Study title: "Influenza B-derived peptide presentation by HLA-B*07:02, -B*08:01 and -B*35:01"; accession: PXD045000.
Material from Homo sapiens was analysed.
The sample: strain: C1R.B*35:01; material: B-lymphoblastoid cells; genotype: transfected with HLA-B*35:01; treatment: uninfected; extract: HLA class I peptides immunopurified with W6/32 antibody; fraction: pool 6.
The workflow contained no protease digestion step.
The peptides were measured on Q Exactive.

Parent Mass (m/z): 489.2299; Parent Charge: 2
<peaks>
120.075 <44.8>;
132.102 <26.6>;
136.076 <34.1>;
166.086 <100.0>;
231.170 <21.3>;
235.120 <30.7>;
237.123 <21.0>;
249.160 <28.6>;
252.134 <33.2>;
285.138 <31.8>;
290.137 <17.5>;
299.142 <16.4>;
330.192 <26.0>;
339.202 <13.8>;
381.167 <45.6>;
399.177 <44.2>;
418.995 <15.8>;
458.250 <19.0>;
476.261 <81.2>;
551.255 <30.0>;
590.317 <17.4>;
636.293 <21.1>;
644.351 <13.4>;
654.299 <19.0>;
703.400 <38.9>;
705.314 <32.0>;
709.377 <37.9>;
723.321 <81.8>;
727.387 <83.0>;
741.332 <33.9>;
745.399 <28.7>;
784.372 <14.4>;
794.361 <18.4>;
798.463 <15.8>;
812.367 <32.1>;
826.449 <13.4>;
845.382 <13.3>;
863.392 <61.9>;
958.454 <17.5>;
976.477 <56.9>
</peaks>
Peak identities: 166.086 = y1, 237.123 = y2, 285.138 = b2, 290.137 = b5-H2O^2+, 299.142 = b5^2+, 381.167 = b3-H2O, 399.177 = b3, 636.293 = b6-H2O, 654.299 = b6, 723.321 = b7-H2O, 741.332 = b7, 784.372 = a8, 794.361 = b8-H2O, 812.367 = b8
Candidate: HFNPTGSAF [confident, 99%]
Elemental formula: C45H60N12O13
Theoretical neutral mass: 976.4403 Da
Precursor error: +5.1 ppm
Matched intensity: 37%
Cleavages seen: 6 of 8
Observed mass: 976.445 Da